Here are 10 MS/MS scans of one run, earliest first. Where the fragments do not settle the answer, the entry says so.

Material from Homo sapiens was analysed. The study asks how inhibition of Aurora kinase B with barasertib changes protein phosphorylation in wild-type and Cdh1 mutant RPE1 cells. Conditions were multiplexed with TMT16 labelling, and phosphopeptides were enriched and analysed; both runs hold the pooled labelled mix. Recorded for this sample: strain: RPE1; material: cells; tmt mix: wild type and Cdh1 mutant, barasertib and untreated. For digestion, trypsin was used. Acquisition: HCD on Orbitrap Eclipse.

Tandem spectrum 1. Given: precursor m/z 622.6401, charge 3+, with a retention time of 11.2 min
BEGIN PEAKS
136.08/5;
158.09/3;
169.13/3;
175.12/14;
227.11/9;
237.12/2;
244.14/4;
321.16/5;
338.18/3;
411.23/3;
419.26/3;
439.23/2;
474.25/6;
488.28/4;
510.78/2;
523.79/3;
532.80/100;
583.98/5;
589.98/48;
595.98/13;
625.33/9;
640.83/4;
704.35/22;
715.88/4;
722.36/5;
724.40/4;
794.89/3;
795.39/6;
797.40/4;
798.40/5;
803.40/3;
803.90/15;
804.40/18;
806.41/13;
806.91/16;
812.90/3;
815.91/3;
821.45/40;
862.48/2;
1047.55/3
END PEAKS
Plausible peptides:
1. [+304.2071]-NS[+79.9663]TDSRPVSVTYR: confident, 98%
Chemical formula: C69[13C]7H126N21[15N]2O29P | Precursor error: -1.1 ppm | Explained intensity: 69% | Cleavages seen: 9 of 12 | Protein match: WD repeat-containing protein 20 (WDR20, Q8TBZ3)
Matched peaks:
136.08 → imm(Y)
158.09 → y1-NH3
175.12 → y1
244.14 → int. SR
321.16 → y2-NH3
338.18 → y2
411.23 → y7 2+
419.26 → b1
439.23 → y3
474.25 → b6-H3PO4 2+
488.28 → b2-H3PO4
523.79 → y9-H2O 2+
532.80 → y9 2+
589.98 → parent-H3PO4 3+
625.33 → y5
640.83 → y11 2+
704.35 → b4-H3PO4
715.88 → b11-H3PO4 2+
724.40 → y6
821.45 → y7
1047.55 → y9-NH3

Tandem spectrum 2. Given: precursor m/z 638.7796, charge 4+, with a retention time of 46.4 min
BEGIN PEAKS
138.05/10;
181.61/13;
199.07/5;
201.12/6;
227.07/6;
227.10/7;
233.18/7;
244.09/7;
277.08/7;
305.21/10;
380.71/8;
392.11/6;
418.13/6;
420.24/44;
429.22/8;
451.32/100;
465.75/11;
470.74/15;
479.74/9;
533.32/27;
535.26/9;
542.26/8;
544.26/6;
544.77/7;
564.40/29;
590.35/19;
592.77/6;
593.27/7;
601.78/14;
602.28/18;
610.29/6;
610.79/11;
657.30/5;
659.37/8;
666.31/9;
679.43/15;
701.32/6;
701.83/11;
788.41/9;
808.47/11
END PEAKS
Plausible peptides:
1. [+304.2071]-DIGS[+79.9663]ES[+79.9663]TEDQAM[+15.9949]EDIK[+304.2071]: tentative, 60%
2. [+304.2071]-DIGS[+79.9663]EST[+79.9663]EDQAM[+15.9949]EDIK[+304.2071]: doubtful, 25%
3. [+304.2071]-DIGSES[+79.9663]T[+79.9663]EDQAM[+15.9949]EDIK[+304.2071]: doubtful, 10%
Positional isomers that this scan does not fully resolve.
Protein match: Alpha-S1-casein (CSN1S1, P02662)
Matched peaks under the best match:
244.09 → int. DQ
277.08 → int. M[+15.9949]E
305.21 → intact tag
392.11 → int. M[+15.9949]ED
420.24 → b1
451.32 → y1
533.32 → b2
564.40 → y2
590.35 → b3
659.37 → b4-H3PO4
679.43 → y3
788.41 → b5-H3PO4
808.47 → y4

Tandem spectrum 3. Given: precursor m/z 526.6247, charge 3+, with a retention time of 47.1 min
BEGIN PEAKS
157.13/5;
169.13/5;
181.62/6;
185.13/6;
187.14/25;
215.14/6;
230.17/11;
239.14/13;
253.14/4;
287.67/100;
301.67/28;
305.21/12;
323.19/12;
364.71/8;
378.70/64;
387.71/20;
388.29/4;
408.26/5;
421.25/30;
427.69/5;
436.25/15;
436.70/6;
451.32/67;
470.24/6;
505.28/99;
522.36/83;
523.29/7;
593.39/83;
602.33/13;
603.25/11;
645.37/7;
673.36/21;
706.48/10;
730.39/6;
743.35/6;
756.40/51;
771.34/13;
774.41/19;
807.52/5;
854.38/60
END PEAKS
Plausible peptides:
1. [+304.2071]-MS[+79.9663]PATIAAK[+304.2071]: confident, 99%
Chemical formula: C54[13C]14H119N12[15N]4O21PS | Precursor error: -1.4 ppm | Explained intensity: 59% | Cleavages seen: 7 of 8 | Protein match: Protein MTSS 2 (MTSS2, Q765P7)
Matched peaks:
157.13 → int. IA-CO
185.13 → int. IA
187.14 → int. TI-CO
215.14 → int. TI
305.21 → intact tag
408.26 → a1
436.25 → b1
451.32 → y1
505.28 → b2-H3PO4
522.36 → y2
593.39 → y3
602.33 → b3-H3PO4
603.25 → b2
673.36 → b4-H3PO4
706.48 → y4
743.35 → a4
771.34 → b4
774.41 → b5-H3PO4
807.52 → y5
854.38 → b5-H2O

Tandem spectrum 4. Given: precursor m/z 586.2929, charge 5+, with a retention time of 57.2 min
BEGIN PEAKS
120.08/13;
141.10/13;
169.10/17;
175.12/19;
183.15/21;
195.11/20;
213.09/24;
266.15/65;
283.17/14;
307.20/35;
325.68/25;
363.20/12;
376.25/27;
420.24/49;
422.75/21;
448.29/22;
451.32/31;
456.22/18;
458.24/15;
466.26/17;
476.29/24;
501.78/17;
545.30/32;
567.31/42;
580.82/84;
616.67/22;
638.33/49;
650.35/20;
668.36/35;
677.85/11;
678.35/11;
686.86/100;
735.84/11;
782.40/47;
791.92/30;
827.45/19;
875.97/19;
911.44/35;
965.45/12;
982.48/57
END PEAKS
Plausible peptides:
1. [+304.2071]-DFTNEAPPAPLPDASASPLS[+79.9663]PHRR: fairly confident, 90%
2. [+304.2071]-DFTNEAPPAPLPDASAS[+79.9663]PLSPHRR: doubtful, 10%
Positional isomers that this scan does not fully resolve.
Chemical formula: C119[13C]7H197N34[15N]2O42P | Precursor error: -0.6 ppm | Explained intensity: 78% | Cleavages seen: 9 of 23 | Protein match: Myosin phosphatase Rho-interacting protein (MPRIP, Q6WCQ1)
Matched peaks under the best match:
120.08 → imm(F)
141.10 → int. AP-CO
169.10 → int. AP
175.12 → y1
195.11 → int. PP
213.09 → int. PD
266.15 → int. APP
283.17 → y4 2+
363.20 → int. PPAP
420.24 → b1
422.75 → y7-H3PO4 2+
466.26 → y8-H3PO4 2+
476.29 → int. PPAPL
501.78 → y9-H3PO4 2+
545.30 → y10-H3PO4 2+
567.31 → b2
580.82 → y11-H3PO4 2+
638.33 → y12-H3PO4 2+
650.35 → b3-H2O
668.36 → b3
686.86 → y13-H3PO4 2+
735.84 → y13 2+
782.40 → b4
791.92 → y15-H3PO4 2+
875.97 → y17-H3PO4 2+
911.44 → b5
965.45 → b6-NH3
982.48 → b6

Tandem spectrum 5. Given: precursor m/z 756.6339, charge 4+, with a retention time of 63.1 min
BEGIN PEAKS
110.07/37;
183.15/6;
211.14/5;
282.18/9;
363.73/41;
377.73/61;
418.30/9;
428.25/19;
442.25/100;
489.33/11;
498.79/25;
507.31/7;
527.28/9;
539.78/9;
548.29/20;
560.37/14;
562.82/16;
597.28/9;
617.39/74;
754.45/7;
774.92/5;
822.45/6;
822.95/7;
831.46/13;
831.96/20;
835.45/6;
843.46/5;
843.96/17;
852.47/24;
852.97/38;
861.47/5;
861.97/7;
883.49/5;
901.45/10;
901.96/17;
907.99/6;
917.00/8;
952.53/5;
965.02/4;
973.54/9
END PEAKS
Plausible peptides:
1. [+304.2071]-LAAGHELQPLAIVDQRPSS[+79.9663]RAS[+79.9663]SR: doubtful, 20%
2. [+304.2071]-LAAGHELQPLAIVDQRPSSRAS[+79.9663]S[+79.9663]R: doubtful, 15%
3. [+304.2071]-LAAGHELQPLAIVDQRPS[+79.9663]SRAS[+79.9663]SR: doubtful, 15%
4. [+304.2071]-LAAGHELQPLAIVDQRPS[+79.9663]S[+79.9663]RASSR: doubtful, 15%
Positional isomers that this scan does not fully resolve.
Matched peaks under the best match:
110.07 → imm(H)
183.15 → int. PL-CO
211.14 → int. PL
282.18 → int. PLA
377.73 → b5 2+
418.30 → b1
442.25 → b6 2+
489.33 → b2
498.79 → b7 2+
560.37 → b3
562.82 → b8 2+
597.28 → y10-H3PO4 2+
617.39 → b4
754.45 → b5
883.49 → b6
901.45 → y16-H3PO4 2+
901.96 → y16-H3PO4 2+ 13C

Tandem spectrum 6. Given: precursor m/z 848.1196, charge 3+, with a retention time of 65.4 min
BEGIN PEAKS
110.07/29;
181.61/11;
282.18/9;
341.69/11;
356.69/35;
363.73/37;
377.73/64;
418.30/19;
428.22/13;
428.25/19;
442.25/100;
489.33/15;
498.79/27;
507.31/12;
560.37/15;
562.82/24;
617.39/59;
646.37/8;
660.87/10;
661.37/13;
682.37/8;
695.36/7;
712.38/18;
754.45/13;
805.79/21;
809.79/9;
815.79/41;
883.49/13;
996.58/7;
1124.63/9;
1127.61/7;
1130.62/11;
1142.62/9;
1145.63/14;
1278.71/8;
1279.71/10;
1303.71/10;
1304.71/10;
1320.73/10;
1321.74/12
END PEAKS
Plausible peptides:
1. [+304.2071]-LAAGHELQPLAIVDQRPS[+79.9663]SR: leaning, 65%
2. [+304.2071]-LAAGHELQPLAIVDQRPSS[+79.9663]R: doubtful, 35%
Positional isomers that this scan does not fully resolve.
Protein match: Gap junction alpha-1 protein (GJA1, P17302)
Matched peaks under the best match:
110.07 → imm(H)
282.18 → int. PLA
356.69 → y6-H3PO4 2+
377.73 → b5 2+
418.30 → b1
428.22 → y4-H3PO4
442.25 → b6 2+
489.33 → b2
498.79 → b7 2+
560.37 → b3
562.82 → b8 2+
617.39 → b4
660.87 → y12-H3PO4 2+
661.37 → y12-H3PO4 2+ 13C
712.38 → y6-H3PO4
754.45 → b5
883.49 → b6
996.58 → b7
1124.63 → b8
1320.73 → y12-H3PO4
1321.74 → y12-H3PO4 13C

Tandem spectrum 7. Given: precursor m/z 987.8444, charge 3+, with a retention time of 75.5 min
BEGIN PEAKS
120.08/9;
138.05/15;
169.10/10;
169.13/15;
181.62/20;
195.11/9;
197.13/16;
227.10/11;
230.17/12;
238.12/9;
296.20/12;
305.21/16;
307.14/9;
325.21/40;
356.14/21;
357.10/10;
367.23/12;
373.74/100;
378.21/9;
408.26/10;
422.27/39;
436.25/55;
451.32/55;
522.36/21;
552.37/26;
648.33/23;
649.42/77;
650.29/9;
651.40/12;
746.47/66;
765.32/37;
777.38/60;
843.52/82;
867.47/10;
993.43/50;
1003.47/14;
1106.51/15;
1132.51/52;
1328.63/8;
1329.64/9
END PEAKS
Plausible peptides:
1. [+304.2071]-MPDEPEEPVVAVSS[+79.9663]PAVPPPTK[+304.2071]: leaning, 75%
2. [+304.2071]-MPDEPEEPVVAVS[+79.9663]SPAVPPPTK[+304.2071]: doubtful, 25%
Positional isomers that this scan does not fully resolve.
Protein match: Bromodomain-containing protein 4 (BRD4, O60885)
Matched peaks under the best match:
169.10 → int. PA
169.13 → int. PV-CO
195.11 → int. PP
197.13 → int. PV
227.10 → int. EP
296.20 → int. PVV
305.21 → intact tag
325.21 → y3 2+
356.14 → int. EPE
367.23 → int. PVVA
373.74 → y4 2+
408.26 → a1
422.27 → y5 2+
436.25 → b1
451.32 → y1
552.37 → y2
648.33 → b3
649.42 → y3
746.47 → y4
777.38 → b4
843.52 → y5
1003.47 → b6
1132.51 → b7
1328.63 → b9
1329.64 → b9 13C

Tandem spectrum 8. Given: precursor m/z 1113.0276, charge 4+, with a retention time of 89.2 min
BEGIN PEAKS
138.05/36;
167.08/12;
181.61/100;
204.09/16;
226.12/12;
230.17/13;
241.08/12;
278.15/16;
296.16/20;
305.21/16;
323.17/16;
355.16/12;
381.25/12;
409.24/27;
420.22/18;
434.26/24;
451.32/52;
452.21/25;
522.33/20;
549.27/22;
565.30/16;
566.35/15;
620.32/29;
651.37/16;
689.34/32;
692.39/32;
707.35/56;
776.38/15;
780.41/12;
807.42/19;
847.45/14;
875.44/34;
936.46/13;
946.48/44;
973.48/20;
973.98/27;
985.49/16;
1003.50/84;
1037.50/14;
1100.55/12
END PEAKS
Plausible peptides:
1. [+304.2071]-EGESPAAGPPPQELVEEEPSAPPTLLEEETEDGS[+79.9663]DK[+304.2071]: fairly confident, 90%
Chemical formula: C175[13C]14H297N40[15N]4O76P | Precursor error: -0.1 ppm | Explained intensity: 77% | Cleavages seen: 9 of 35 | Protein match: Proline-, glutamic acid- and leucine-rich protein 1 (PELP1, Q8IZL8)
Matched peaks:
226.12 → int. PQ
278.15 → int. PPT-H2O
296.16 → int. PPT
305.21 → intact tag
323.17 → int. PPQ
355.16 → int. PQE
409.24 → int. PPTL
420.22 → int. PPPQ
434.26 → b1
451.32 → y1
452.21 → int. PPQE
522.33 → int. PPTLL
549.27 → int. PPPQE
565.30 → int. PPQEL
566.35 → y2
620.32 → b3
651.37 → int. PPTLLE
689.34 → b4-H2O
692.39 → y4-H3PO4
707.35 → b4
807.42 → y5-H3PO4
847.45 → a6
875.44 → b6
936.46 → y6-H3PO4
946.48 → b7
973.48 → y15-H3PO4 2+
973.98 → y15-H3PO4 2+ 13C
985.49 → b8-H2O
1003.50 → b8
1037.50 → y7-H3PO4
1100.55 → b9

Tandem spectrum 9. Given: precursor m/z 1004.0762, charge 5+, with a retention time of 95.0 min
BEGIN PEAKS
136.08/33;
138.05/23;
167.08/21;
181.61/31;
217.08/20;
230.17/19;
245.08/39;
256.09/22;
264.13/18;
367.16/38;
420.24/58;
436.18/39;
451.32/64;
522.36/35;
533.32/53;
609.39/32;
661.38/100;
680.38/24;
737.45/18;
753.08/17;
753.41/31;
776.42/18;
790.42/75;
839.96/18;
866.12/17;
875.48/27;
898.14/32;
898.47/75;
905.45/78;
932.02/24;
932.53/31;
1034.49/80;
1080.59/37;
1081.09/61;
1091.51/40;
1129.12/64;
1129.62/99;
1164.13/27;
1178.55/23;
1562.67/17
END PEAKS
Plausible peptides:
1. [+304.2071]-DLQEDEGSEDASLYGEPS[+79.9663]PGPDSPPAELAYRPPLWEQSAK[+304.2071]: tentative, 45%
2. [+304.2071]-DLQEDEGSEDASLYGEPSPGPDS[+79.9663]PPAELAYRPPLWEQSAK[+304.2071]: doubtful, 25%
3. [+304.2071]-DLQEDEGSEDAS[+79.9663]LYGEPSPGPDSPPAELAYRPPLWEQSAK[+304.2071]: doubtful, 15%
Positional isomers that this scan does not fully resolve.
Protein match: Spermatogenesis-associated protein 2-like protein (SPATA2L, Q8IUW3)
Matched peaks under the best match:
136.08 → imm(Y)
217.08 → int. SE
245.08 → int. ED
367.16 → int. PGPD
420.24 → b1
451.32 → y1
522.36 → y2
533.32 → b2
609.39 → y3
661.38 → b3
680.38 → y9 2+
737.45 → y4
753.08 → y17 3+
753.41 → y17 3+ 13C
790.42 → b4
839.96 → y11 2+
875.48 → y12 2+
905.45 → b5
932.02 → y13 2+
932.53 → y13 2+ 13C
1034.49 → b6
1080.59 → y16 2+
1081.09 → y16 2+ 13C
1091.51 → b7
1129.12 → y17 2+
1129.62 → y17 2+ 13C
1164.13 → y18-NH3 2+
1178.55 → b8
1562.67 → b12-H2O

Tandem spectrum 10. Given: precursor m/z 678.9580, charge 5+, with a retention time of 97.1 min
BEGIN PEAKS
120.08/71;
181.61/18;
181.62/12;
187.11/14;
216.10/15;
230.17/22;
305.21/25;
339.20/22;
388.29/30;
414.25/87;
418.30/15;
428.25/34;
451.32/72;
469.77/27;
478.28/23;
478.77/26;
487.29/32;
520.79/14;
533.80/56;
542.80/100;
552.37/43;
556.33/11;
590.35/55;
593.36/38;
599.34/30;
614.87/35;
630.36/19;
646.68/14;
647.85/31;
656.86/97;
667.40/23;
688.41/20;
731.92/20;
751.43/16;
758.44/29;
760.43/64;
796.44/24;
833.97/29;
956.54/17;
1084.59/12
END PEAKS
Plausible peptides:
1. [+304.2071]-LGDVS[+79.9663]PTQIDVSQFGSFK[+304.2071]EDTK[+304.2071]: confident, 98%
Chemical formula: C129[13C]21H240N29[15N]6O50P | Precursor error: -1.2 ppm | Explained intensity: 45% | Cleavages seen: 11 of 21 | Protein match: Microtubule-associated protein 1B (MAP1B, P46821)
Matched peaks:
120.08 → imm(F)
187.11 → int. VS
216.10 → int. SQ
305.21 → intact tag
418.30 → b1
451.32 → y1
552.37 → y2
590.35 → b3
614.87 → y5 2+
667.40 → y3
688.41 → y6 2+
731.92 → y7 2+
751.43 → y8-H2O 2+
758.44 → b5-H3PO4
760.43 → y8 2+
796.44 → y4
833.97 → y9 2+
956.54 → b7-H3PO4
1084.59 → b8-H3PO4